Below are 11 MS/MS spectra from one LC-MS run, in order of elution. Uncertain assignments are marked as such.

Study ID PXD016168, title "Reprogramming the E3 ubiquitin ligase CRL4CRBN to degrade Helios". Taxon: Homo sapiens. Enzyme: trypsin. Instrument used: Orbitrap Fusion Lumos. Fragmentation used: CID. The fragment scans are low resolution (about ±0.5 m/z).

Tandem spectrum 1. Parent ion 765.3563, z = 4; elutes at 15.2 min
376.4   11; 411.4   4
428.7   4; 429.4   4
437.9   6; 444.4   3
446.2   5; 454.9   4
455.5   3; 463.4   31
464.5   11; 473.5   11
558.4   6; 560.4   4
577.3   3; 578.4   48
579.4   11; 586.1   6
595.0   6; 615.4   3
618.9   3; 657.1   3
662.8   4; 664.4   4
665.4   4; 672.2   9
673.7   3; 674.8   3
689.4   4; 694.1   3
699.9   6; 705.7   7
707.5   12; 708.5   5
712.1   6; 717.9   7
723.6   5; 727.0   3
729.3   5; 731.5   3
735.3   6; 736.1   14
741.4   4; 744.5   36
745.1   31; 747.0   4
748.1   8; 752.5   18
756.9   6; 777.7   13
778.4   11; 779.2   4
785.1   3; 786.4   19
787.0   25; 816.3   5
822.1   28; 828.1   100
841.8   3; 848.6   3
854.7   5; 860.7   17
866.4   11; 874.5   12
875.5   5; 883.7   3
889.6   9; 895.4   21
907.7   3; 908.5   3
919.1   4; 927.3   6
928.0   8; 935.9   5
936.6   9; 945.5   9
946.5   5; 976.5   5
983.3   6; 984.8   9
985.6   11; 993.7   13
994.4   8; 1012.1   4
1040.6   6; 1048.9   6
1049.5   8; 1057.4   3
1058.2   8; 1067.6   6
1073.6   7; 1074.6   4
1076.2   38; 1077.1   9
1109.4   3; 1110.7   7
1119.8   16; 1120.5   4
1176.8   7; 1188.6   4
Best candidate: [TMT6plex]-TLNGGSDAQDGNQPQHN[Deamidated]GESNEDSK[TMT6plex]
P(correct): 0.95
Annotation: 578.4 (y3), 1076.2 (b19(2+)), 744.5 (b13(2+)), 463.4 (y2), 786.4 (y12(2+)), 1119.8 (b20(2+)), 993.7 (y16(2+)), 707.5 (y4), 874.5 (b7), 464.5 (y2 M+1), 579.4 (y3 M+1), 376.4 (y1), 473.5 (b8(2+)), 945.5 (b8), 1073.6 (b9), 558.4 (b3), 875.5 (b7 M+1), 946.5 (b8 M+1), 708.5 (y4 M+1), 560.4 (y3-H2O), 1074.6 (b9 M+1), 1188.6 (b10), 908.5 (y6), 444.4 (b2), 615.4 (b4)

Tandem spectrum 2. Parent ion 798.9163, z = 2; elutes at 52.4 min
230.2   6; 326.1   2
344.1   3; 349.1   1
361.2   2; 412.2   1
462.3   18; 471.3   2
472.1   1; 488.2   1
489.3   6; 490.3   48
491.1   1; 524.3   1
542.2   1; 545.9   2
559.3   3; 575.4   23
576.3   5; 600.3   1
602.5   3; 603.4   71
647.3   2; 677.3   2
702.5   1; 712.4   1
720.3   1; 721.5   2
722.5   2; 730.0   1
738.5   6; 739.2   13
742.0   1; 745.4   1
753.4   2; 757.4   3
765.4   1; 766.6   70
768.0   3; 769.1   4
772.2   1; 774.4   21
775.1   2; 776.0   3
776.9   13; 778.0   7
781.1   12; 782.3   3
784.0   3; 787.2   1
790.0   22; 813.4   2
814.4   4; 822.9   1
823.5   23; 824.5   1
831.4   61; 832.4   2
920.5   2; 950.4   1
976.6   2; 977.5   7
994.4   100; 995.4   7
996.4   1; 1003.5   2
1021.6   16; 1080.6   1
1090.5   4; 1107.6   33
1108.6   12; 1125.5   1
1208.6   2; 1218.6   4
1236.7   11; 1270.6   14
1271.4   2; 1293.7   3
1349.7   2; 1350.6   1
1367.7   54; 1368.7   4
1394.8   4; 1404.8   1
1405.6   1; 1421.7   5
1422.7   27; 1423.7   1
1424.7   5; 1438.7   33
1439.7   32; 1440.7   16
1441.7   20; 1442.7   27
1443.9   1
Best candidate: [TMT6plex]-PYIYGPTSQGER
P(correct): 0.99
Annotation: 994.4 (y9), 603.4 (b3), 766.6 (b4), 831.4 (y8), 490.3 (b2), 1107.6 (y10), 1422.7 (b11), 575.4 (a3), 823.5 (b5), 790.0 (precursor-H2O(2+)), 774.4 (y7), 462.3 (a2), 1021.6 (b7), 1270.6 (y11), 1236.7 (b9), 977.5 (y9-NH3), 995.4 (y9 M+1), 738.5 (a4), 489.3 (y4), 576.3 (y5), 1218.6 (b9-H2O), 814.4 (y8-NH3), 1394.8 (a11), 1293.7 (b10), 559.3 (y5-NH3), 757.4 (y7-NH3), 344.1 (y3-NH3), 976.6 (y9-H2O), 813.4 (y8-H2O), 1003.5 (b7-H2O), 832.4 (y8 M+1), 1423.7 (b11 M+1), 824.5 (b5 M+1), 491.1 (b2 M+1)

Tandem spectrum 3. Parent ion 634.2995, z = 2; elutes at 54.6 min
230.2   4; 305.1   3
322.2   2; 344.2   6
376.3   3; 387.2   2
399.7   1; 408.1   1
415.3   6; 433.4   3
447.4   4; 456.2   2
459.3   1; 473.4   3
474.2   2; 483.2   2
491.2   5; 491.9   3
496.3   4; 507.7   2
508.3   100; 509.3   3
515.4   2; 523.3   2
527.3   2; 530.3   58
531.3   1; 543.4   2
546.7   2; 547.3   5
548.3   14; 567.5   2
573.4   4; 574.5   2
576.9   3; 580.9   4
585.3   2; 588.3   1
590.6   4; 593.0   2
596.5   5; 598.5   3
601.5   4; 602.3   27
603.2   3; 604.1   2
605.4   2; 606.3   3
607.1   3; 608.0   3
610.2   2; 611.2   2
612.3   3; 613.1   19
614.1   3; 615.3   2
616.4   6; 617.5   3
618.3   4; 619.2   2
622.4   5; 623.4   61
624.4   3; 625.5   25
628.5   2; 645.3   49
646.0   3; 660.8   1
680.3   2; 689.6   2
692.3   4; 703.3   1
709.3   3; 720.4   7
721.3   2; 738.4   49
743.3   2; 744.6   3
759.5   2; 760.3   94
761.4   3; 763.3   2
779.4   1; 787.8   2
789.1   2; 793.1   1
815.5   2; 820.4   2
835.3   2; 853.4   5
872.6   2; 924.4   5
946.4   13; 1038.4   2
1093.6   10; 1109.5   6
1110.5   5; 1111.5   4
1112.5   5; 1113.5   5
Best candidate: [TMT6plex]-NADN[Deamidated]DWFR
P(correct): 0.99
Annotation: 508.3 (y3), 760.3 (b5), 623.4 (y4), 530.3 (b3), 645.3 (b4), 738.4 (y5), 625.5 (precursor-H2O(2+)), 946.4 (b6), 1093.6 (b7), 720.4 (y5-H2O), 415.3 (b2), 344.2 (b1), 853.4 (y6), 924.4 (y7), 509.3 (y3 M+1), 761.4 (b5 M+1), 606.3 (y4-NH3), 624.4 (y4 M+1), 531.3 (b3 M+1)

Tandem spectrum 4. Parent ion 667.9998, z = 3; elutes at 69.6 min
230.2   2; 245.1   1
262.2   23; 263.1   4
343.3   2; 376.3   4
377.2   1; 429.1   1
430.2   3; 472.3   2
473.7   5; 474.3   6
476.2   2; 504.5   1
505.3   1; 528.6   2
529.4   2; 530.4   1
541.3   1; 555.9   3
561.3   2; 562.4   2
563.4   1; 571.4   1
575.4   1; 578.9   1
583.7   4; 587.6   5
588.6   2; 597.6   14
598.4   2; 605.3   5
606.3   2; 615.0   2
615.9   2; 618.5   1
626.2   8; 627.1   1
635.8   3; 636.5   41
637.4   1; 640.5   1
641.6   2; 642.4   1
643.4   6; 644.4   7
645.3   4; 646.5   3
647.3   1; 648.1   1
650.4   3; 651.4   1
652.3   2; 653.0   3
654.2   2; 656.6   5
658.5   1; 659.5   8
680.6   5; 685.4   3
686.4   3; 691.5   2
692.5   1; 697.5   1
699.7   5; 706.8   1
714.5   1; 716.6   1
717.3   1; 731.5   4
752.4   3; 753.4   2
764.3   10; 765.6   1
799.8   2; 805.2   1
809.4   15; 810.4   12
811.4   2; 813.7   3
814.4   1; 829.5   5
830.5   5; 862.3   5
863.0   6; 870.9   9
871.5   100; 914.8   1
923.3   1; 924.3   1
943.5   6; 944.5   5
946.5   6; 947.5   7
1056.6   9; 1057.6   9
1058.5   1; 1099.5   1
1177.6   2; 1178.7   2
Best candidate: [TMT6plex]-LQGDAN[Deamidated]NLHGFEVDSR
P(correct): 0.80
Alternative assignments: [TMT6plex]-LQGDANN[Deamidated]LHGFEVDSR (prob. 0.10); [TMT6plex]-LQ[Deamidated]GDANNLHGFEVDSR (prob. 0.05)
Annotation (top candidate): 262.2 (y2), 809.4 (y7), 597.6 (b9(2+)), 764.3 (b12(2+)), 870.9 (b14(2+)), 1056.6 (b8), 626.2 (b10(2+)), 643.4 (b4), 943.5 (b7), 946.5 (y8), 587.6 (y10(2+)), 473.7 (y8(2+)), 829.5 (b6), 605.3 (y5), 752.4 (y6), 476.2 (y4), 606.3 (y5 M+1)

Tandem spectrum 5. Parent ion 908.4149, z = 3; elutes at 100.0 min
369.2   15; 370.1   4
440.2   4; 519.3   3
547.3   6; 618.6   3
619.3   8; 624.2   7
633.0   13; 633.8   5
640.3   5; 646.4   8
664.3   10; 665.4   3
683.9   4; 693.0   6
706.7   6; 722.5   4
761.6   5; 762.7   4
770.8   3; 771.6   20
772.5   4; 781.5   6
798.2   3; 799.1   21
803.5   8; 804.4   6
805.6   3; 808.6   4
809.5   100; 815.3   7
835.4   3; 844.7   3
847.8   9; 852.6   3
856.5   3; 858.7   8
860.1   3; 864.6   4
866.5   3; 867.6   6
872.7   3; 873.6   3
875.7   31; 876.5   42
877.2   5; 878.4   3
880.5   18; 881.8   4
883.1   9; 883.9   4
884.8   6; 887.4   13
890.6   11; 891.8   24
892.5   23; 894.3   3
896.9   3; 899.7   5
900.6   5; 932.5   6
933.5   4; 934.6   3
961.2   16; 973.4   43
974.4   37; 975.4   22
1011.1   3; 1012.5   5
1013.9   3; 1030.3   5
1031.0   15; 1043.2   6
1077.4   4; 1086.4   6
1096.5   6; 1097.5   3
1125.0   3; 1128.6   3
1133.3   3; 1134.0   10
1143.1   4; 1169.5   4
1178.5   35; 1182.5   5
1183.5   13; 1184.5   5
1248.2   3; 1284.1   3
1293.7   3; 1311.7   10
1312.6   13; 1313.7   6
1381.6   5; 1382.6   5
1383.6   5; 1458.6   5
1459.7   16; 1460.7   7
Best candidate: [TMT6plex]-GGC[Carbamidomethyl]C[Carbamidomethyl]PPDGPHFESYEYSLAPPR as its M+1 isotope
P(correct): 0.99
Annotation: 973.4 (b7), 875.7 (y15(2+)), 369.2 (y3), 633.0 (b10(2+)), 664.3 (b4), 1311.7 (y11), 646.4 (b4-H2O), 803.5 (y7), 932.5 (y8), 1182.5 (y10), 1458.6 (y12), 640.3 (y6), 933.5 (y8 M+1), 370.1 (y3 M+1), 440.2 (y4), 665.4 (b4 M+1)

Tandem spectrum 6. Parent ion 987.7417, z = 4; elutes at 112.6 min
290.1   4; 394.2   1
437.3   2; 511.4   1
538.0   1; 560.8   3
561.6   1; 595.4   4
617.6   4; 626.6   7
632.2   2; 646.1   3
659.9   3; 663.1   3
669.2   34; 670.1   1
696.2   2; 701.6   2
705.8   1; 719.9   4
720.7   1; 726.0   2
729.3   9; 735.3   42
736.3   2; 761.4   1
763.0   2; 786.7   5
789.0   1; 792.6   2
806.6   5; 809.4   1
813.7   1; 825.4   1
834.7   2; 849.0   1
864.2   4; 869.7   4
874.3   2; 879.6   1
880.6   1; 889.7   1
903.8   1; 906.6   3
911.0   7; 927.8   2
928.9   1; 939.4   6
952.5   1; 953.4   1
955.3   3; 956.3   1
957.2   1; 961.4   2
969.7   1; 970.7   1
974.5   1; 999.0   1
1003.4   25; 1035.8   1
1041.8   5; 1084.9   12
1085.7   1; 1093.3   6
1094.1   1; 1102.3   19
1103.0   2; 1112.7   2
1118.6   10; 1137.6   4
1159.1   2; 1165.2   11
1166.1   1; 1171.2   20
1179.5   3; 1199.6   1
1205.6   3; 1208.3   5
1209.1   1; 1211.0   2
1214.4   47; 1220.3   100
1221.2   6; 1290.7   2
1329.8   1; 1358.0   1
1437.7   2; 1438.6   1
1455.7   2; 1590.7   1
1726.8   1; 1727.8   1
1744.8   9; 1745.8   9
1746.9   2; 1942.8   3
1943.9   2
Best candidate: [TMT6plex]-VEHPNGTGVLGPHSPPAQPTPGPPDNTLQETGTFPSS as its M+1 isotope
P(correct): 0.90
Annotation: 1220.3 (b34(3+)), 1214.4 (b34-H2O(3+) or b34-NH3(3+)), 735.3 (b20(3+)), 669.2 (b18(3+)), 1003.4 (b18(2+) or b8-H2O), 1171.2 (b33(3+)), 1102.3 (b20(2+)), 1084.9 (b30(3+)), 1165.2 (b33-H2O(3+) or b33-NH3(3+)), 1118.6 (b31(3+)), 729.3 (b20-H2O(3+)), 1744.8 (y17), 1745.8 (y17 M+1), 1093.3 (b20-H2O(2+)), 617.6 (b10(2+)), 290.1 (y3), 1179.5 (b22(2+)), 1942.8 (y19), 646.1 (b11(2+)), 560.8 (b9(2+)), 701.6 (b19(3+)), 763.0 (b13(2+)), 437.3 (y4), 1943.9 (y19 M+1), 961.4 (b27(3+)), 696.2 (y7)

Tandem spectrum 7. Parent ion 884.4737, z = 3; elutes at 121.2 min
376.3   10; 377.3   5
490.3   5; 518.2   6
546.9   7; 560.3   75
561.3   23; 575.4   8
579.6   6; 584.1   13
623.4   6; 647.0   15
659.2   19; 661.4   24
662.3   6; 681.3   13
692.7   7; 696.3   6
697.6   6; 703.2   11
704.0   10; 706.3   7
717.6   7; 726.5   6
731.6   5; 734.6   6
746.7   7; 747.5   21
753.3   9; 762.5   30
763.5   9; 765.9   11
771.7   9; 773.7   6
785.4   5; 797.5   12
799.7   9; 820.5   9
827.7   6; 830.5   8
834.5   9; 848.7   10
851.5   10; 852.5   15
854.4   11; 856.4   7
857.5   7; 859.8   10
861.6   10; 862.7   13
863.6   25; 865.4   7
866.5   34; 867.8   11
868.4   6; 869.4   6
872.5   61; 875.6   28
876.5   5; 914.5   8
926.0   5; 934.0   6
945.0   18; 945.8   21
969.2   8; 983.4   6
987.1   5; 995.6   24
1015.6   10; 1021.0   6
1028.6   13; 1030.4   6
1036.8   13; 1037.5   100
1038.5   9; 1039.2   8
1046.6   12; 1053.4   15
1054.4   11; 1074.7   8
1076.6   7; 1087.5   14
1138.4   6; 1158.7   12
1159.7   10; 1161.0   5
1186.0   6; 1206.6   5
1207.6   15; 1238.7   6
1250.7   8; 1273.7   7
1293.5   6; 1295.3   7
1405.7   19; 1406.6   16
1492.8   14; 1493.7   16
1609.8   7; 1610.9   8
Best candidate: [TMT6plex]-DSM[Oxidation]NATSTPAALSPSVLTTPSK[TMT6plex] as its M+1 isotope
P(correct): 0.90
Annotation: 1037.5 (b19-H2O(2+)), 560.3 (y3), 762.5 (y5), 875.6 (y6), 661.4 (y4), 995.6 (b18(2+)), 1405.7 (b12), 945.0 (b17(2+)), 1493.7 (b13 M+1), 1406.6 (b12 M+1), 647.0 (b11(2+)), 1053.4 (b8), 1492.8 (b13), 1036.8 (y19(2+)), 1158.7 (y9), 703.2 (b12(2+)), 1054.4 (b8 M+1), 376.3 (y1), 1159.7 (y9 M+1), 763.5 (y5 M+1), 799.7 (y14(2+)), 857.5 (y6-H2O), 865.4 (b6), 662.3 (y4 M+1), 623.4 (y10(2+)), 876.5 (y6 M+1)

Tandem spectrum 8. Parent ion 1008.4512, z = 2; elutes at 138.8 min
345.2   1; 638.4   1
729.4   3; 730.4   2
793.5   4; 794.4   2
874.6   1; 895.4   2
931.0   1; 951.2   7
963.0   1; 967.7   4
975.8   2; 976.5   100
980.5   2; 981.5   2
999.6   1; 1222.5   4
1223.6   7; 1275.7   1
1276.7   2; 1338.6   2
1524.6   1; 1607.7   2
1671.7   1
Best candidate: [TMT6plex]-DM[Oxidation]GEDLEC[Carbamidomethyl]LC[Carbamidomethyl]QIMR as its M+1 isotope
P(correct): 0.55
Annotation: 793.5 (b5), 1222.5 (y9), 794.4 (b5 M+1), 980.5 (y7), 345.2 (b1)

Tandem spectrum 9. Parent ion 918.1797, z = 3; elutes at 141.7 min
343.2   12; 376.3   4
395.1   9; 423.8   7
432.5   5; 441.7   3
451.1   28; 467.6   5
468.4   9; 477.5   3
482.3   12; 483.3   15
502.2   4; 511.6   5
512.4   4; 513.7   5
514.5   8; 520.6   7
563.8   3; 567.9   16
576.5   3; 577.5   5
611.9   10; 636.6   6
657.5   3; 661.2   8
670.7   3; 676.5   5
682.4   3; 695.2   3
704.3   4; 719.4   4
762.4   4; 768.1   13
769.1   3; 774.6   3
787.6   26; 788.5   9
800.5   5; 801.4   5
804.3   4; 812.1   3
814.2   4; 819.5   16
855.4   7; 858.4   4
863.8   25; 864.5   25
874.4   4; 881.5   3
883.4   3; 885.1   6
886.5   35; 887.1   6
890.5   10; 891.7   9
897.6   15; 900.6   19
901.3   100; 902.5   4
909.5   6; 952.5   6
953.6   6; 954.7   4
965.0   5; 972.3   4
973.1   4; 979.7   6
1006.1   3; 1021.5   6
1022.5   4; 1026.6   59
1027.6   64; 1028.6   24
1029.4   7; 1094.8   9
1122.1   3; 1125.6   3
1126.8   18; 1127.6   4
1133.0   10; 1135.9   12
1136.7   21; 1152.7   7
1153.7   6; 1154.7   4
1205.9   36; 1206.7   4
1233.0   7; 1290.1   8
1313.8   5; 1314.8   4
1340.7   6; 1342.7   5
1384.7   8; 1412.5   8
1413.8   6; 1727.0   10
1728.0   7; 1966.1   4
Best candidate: [TMT6plex]-LPPVGSTASLC[Carbamidomethyl]VSQVPAAPAHPPLR as its M+1 isotope
P(correct): 0.99
Annotation: 1026.6 (y10), 787.6 (y7), 863.8 (b15(2+)), 900.6 (y17(2+)), 1126.8 (b21-H2O(2+)), 343.2 (b1), 1135.9 (b21(2+)), 482.3 (y4), 788.5 (y7 M+1), 1152.7 (b10), 1233.0 (b23(2+)), 1153.7 (b10 M+1), 636.6 (b4), 952.5 (b8), 1340.7 (y13), 800.5 (y15(2+)), 762.4 (b6-H2O), 858.4 (y8), 881.5 (b7), 1125.6 (y11)

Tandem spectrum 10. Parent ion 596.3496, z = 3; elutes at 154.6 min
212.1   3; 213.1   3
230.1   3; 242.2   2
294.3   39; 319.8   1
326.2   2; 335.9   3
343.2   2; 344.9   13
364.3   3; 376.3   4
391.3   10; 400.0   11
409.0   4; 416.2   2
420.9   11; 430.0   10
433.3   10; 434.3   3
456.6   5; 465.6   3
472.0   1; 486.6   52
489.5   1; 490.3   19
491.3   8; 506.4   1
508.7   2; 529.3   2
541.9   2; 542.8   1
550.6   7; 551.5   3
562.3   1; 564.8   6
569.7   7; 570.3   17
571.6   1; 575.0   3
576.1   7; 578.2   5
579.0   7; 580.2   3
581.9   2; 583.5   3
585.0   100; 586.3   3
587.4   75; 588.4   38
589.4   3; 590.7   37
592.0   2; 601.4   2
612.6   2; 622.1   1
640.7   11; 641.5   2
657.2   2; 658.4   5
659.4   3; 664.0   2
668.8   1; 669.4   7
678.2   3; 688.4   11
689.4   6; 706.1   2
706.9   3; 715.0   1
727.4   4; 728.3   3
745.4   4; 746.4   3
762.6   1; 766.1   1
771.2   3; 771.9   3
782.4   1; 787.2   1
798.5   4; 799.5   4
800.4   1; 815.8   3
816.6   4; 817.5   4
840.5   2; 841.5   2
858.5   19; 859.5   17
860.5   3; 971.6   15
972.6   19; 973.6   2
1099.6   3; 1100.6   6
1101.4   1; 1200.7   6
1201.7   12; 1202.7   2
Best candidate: [TMT6plex]-ADLESLLQTPGGK[TMT6plex]
P(correct): 0.99
Annotation: 587.4 (y4), 486.6 (b7(2+)), 294.3 (y4(2+)), 588.4 (y4 M+1), 590.7 (precursor-H2O(3+)), 858.5 (b6), 490.3 (y3), 570.3 (y4-NH3), 971.6 (b7), 344.9 (y5(2+)), 688.4 (y5), 420.9 (b6-H2O(2+)), 400.0 (y6-H2O(2+)), 430.0 (b6(2+)), 433.3 (y2), 491.3 (y3 M+1), 689.4 (y5 M+1), 1200.7 (b9), 658.4 (b4), 376.3 (y1), 727.4 (b5-H2O), 816.6 (y6), 745.4 (b5), 799.5 (y6-NH3), 798.5 (y6-H2O), 1099.6 (b8), 434.3 (y2 M+1), 659.4 (b4 M+1), 529.3 (b3), 840.5 (b6-H2O), 800.4 (y6-NH3 M+1)

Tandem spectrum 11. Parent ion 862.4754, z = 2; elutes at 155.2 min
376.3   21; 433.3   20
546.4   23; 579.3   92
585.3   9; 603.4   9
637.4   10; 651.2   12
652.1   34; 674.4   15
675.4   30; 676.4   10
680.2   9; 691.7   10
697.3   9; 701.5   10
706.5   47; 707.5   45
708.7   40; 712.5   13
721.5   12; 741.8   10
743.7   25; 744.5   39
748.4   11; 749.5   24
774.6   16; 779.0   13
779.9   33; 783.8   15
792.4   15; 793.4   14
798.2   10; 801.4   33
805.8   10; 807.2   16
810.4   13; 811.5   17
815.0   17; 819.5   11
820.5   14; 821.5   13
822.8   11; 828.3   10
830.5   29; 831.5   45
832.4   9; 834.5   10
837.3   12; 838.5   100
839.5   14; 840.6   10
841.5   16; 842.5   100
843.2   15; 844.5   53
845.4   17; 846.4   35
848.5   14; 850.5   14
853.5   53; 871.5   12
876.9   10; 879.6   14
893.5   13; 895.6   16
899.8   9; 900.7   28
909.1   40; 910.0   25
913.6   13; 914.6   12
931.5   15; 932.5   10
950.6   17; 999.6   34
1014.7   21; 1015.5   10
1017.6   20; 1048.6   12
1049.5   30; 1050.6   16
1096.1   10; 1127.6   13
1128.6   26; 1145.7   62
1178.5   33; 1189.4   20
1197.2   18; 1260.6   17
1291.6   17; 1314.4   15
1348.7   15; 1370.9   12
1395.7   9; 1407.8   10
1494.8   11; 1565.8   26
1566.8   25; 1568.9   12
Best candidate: [TMT6plex]-SFDQWGVELGK[TMT6plex]
P(correct): 0.99
Annotation: 579.3 (b3), 1145.7 (y8), 853.5 (precursor-H2O(2+)), 831.5 (y6), 1178.5 (b8), 675.4 (y4), 1049.5 (b7), 1128.6 (y8-NH3), 546.4 (y3), 376.3 (y1), 433.3 (y2), 1017.6 (y7), 1291.6 (b9), 1260.6 (y9), 950.6 (b6), 774.6 (y5), 1050.6 (b7 M+1), 1348.7 (b10), 1127.6 (y8-H2O), 893.5 (b5), 1407.8 (y10), 676.4 (y4 M+1), 832.4 (y6 M+1)